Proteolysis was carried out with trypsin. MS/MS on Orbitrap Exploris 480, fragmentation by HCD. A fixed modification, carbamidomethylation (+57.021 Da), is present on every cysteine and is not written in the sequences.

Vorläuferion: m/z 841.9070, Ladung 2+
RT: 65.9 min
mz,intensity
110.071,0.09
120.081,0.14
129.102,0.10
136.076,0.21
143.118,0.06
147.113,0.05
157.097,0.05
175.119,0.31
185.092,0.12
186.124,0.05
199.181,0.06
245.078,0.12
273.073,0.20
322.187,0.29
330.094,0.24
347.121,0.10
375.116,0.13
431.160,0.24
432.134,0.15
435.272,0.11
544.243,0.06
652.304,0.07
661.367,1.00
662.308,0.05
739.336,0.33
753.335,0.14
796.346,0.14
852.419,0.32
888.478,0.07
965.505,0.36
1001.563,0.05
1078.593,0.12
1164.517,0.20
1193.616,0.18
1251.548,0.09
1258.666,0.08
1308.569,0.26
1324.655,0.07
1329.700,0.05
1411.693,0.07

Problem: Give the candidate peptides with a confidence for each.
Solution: {"SSPSMDILISSNFER": 0.98}

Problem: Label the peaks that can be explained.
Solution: y1 175.12; y5 652.30; y6 739.34; y7 852.42; y8 965.51; y9 1078.59; y10 1193.62; y11 1324.66; y12 1411.69; int. PSMD 431.16; int. PSMDI 544.24; immonium F 120.08